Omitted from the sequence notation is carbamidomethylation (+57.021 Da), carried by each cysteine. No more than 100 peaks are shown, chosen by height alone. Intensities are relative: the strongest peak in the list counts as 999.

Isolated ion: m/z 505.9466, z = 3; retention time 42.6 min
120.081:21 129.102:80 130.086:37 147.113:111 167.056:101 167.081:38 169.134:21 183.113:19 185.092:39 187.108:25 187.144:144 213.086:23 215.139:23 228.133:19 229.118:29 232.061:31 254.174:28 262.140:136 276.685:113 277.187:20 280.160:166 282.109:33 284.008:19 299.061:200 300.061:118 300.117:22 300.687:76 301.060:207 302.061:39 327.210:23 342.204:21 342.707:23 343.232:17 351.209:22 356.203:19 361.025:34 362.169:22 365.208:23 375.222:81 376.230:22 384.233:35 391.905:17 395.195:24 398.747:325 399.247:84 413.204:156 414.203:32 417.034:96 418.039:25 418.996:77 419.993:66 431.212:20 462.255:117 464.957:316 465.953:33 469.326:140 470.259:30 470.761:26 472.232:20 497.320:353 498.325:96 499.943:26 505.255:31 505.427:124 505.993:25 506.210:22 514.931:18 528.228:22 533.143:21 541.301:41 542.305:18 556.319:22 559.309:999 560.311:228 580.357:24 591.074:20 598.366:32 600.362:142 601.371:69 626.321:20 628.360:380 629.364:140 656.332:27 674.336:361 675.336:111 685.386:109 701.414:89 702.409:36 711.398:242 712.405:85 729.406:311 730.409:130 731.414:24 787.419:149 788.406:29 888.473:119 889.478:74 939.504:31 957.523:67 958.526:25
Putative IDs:
1. LRGGLMTIDPSLDK - firm, 99%
Precursor error: +3.5 ppm
Share of listed intensity explained: 68%
Bond coverage: 11 of 13
Observed mass: 1514.818 Da
Residues the ladder does not order: L1-G3
Marked peaks: 559.309 y5; 628.360 b6; 674.336 y6; 497.320 b5; 729.406 b7; 711.398 b7-H2O; 560.311 y5 13C; 280.160 y5 2+; 413.204 internal IDPS; 787.419 y7; 187.144 internal TI-CO; 600.362 a6; 469.326 a5; 629.364 b6 13C; 262.140 y2; 730.409 b7 13C; 888.473 y8; 462.255 y4; 675.336 y6 13C; 147.113 y1; 498.325 b5 13C; 701.414 a7; 712.405 b7-H2O 13C; 375.222 y3; 129.102 y1-H2O; 889.478 y8 13C; 601.371 a6 13C; 957.523 b9; 541.301 y5-H2O; 185.092 internal PS; 167.081 internal PS-H2O; 130.086 y1-NH3; 384.233 b4; 282.109 internal DPS-H2O; 414.203 internal IDPS 13C; 939.504 b9-H2O; 470.259 b9-H2O 2+; 229.118 internal ID; 656.332 y6-H2O; 499.943 prec-H2O 3+; 470.761 b9-H2O 2+ 13C; 958.526 b9 13C; 731.414 b7 13C2; 327.210 b3; 215.139 internal TI; 365.208 b7 2+; 213.086 internal DP; 300.117 internal DPS; 376.230 y3 13C; 356.203 b7-H2O 2+; 228.133 internal GGL; 542.305 y5-H2O 13C

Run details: The material is from Homo sapiens. Proteolysis: trypsin. Fragmentation: HCD.